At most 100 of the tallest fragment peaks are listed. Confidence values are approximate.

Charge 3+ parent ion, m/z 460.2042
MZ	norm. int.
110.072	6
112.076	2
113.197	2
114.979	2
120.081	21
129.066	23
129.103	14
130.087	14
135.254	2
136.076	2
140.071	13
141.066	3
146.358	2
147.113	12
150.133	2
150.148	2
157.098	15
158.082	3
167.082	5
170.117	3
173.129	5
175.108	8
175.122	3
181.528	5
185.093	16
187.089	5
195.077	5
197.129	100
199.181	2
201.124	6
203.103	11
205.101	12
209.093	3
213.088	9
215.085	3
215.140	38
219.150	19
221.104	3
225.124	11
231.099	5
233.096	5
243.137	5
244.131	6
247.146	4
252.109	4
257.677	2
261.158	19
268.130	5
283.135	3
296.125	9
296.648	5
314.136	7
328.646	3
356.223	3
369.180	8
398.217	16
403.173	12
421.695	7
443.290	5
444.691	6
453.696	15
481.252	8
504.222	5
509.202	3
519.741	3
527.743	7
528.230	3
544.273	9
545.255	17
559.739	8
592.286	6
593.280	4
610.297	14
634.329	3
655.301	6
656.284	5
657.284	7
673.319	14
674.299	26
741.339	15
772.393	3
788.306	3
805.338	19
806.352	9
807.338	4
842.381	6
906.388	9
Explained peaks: {"y1 +K": 147.113, "y2 +N": 261.158, "y3 +H": 398.217, "y4 +M(+15.99)": 545.255, "y5 +E": 674.299, "y6 +M": 805.338, "y6++": 403.173, "y7 +T": 906.388, "y7++": 453.696, "y8++ +T": 504.222, "b2 +EI": 243.137, "b9++": 559.739, "y1-H2O": 129.103, "y1-NH3": 130.087, "y2-NH3": 244.131, "y4-CH4SO": 481.252, "y4-NH3": 528.230, "y5-CH4SO": 610.297, "y5-H2O": 656.284, "y5-H2O++": 328.646, "y6-CH4SO": 741.339, "y6-NH3": 788.306, "y7-CH4SO++": 421.695, "y7-H2O++": 444.691, "b2-H2O": 225.124, "a2": 215.140, "H immonium": 110.072}
ID: EIETTMEM(+15.99)HNK
Confidence: confident
Formula: C55H91N15O22S2; Theoretical neutral mass: 1377.5905 Da; Matched intensity: 40%; Bond coverage: 9 of 10; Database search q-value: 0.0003; Neutral mass: 1377.591 Da; Stretches of unproven order: E1-I2

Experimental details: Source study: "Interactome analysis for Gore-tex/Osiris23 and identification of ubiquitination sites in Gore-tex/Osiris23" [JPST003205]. Sample from Drosophila melanogaster. S2 cells transfected with HA- or Flag-tagged Gox; RIPA lysis; immunoprecipitation with antibody magnetic beads; digestion; nanoLC C18 with LTQ-Orbitrap Velos Pro (CID, experiment 1) or Orbitrap Eclipse with Aurora column (HCD, experiments 2-3), data-dependent. The sample: strain: Schneider 2 (S2) cells; material: cultured cells; medium: Sf-900II serum-free medium. Protein cleavage by trypsin.